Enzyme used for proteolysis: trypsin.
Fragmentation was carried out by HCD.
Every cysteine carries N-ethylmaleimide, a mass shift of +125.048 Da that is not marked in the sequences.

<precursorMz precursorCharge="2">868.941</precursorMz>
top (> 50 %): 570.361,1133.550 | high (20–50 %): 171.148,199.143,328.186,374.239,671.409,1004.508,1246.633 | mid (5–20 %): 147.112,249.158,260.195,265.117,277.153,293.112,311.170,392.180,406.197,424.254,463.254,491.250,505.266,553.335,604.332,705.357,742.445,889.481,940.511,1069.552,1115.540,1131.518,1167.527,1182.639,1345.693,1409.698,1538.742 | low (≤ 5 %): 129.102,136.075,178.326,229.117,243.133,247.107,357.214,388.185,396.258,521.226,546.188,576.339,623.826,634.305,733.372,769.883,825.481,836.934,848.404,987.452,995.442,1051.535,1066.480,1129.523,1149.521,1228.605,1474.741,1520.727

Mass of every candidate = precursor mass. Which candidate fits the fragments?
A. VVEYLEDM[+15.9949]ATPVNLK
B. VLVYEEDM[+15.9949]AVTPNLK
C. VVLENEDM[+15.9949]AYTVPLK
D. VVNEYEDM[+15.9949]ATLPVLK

A.

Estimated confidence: 99%
Identified fragments:
- y1-18, 129.102
- imm(Y), 136.075
- y1, 147.112
- a2, 171.148
- b2, 199.143
- int(VE), 229.117
- int(LE), 243.133
- int(YL-28), 249.158
- y2, 260.195
- int(EY-28), 265.117
- int(YL), 277.153
- int(EY), 293.112
- int(PVN), 311.170
- b3, 328.186
- y3-17, 357.214
- y3, 374.239
- int(EYL-18), 388.185
- int(VEY), 392.180
- int(EYL), 406.197
- int(PVNL), 424.254
- a4, 463.254
- b4, 491.250
- int(VEYL), 505.266
- int(YLED), 521.226
- y5-17, 553.335
- y5, 570.361
- a5, 576.339
- b5, 604.332
- y11^2, 623.826
- y6, 671.409
- y12^2, 705.357
- b6, 733.372
- y7, 742.445
- y13^2, 769.883
- y8-64, 825.481
- b7, 848.404
- y8, 889.481
- y9-64, 940.511
- b8, 995.442
- y9, 1004.508
- b9, 1066.480
- y10-64, 1069.552
- y10-18, 1115.540
- y10, 1133.550
- b10-18, 1149.521
- b10, 1167.527
- y11-64, 1182.639
- y11, 1246.633
- y12-64, 1345.693
- y12, 1409.698
- y13-64, 1474.741
- y13-18, 1520.727
- y13, 1538.742